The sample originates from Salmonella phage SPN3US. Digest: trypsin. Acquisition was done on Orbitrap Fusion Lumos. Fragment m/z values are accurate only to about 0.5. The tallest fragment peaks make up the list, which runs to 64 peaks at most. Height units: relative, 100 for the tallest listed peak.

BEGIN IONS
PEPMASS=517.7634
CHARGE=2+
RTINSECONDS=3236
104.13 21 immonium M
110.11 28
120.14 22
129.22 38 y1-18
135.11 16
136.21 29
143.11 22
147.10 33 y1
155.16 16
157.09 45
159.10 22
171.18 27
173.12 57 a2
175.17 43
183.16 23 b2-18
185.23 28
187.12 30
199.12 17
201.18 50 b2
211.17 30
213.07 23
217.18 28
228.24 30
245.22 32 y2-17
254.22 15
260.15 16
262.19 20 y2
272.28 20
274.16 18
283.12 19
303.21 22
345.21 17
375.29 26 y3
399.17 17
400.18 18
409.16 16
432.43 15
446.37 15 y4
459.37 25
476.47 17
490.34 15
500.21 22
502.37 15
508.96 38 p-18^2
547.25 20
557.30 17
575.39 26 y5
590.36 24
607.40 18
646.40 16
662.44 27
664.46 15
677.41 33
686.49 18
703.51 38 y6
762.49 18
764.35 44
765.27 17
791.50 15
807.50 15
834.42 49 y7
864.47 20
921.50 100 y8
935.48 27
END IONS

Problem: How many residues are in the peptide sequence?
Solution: Its length is 9 residues.

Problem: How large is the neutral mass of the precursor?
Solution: The neutral mass is 1033.512 Da, from (m/z − 1.00728) × 2.

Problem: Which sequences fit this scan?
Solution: {"ISMQEALDK": "99%"}